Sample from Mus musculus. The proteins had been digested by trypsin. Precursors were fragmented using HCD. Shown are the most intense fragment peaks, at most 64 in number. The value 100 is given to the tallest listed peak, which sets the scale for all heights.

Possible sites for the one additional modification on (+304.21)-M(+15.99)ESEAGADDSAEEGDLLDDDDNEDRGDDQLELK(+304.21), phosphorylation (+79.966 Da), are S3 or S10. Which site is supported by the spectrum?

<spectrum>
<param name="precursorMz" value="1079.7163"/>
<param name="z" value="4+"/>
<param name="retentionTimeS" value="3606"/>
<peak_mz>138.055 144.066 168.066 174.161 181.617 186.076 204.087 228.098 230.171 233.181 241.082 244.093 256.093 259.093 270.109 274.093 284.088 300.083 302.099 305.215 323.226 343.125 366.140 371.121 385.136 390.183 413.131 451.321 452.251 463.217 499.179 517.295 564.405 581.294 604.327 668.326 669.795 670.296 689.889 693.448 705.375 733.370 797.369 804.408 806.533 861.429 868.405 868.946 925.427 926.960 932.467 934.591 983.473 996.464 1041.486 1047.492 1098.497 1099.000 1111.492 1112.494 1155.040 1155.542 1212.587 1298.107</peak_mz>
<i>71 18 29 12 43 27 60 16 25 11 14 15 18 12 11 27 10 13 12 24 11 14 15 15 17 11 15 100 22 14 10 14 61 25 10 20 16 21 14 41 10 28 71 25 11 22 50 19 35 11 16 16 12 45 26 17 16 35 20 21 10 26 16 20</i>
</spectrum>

Modified at S10: (+304.21)-M(+15.99)ESEAGADDS(+79.97)AEEGDLLDDDDNEDRGDDQLELK(+304.21). b4 at 797.369, b5 at 868.405 and b7 at 996.464 can be matched with the modification on S10, but not with it on S3.

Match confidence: near certain
Matched peaks: y1 451.321; y2 564.405; y3 693.448; y4 806.533; y5 934.591; y14(2+) 983.473; y16(2+) 1098.497; y17(2+) 1155.040; b1 452.251; b2 581.294; b3 668.326; b4 797.369; b5 868.405; b6 925.427; b7 996.464; b8 1111.492; b2-64 517.295; b3-64 604.327; b4-64 733.370; b5-64 804.408; b6-64 861.429; b7-64 932.467; b8-64 1047.492; int GAD 244.093; int ADD 302.099; cleaved tag 305.215; y16(2+) 13C 1099.000; b8 13C 1112.494; y17(2+) 13C 1155.542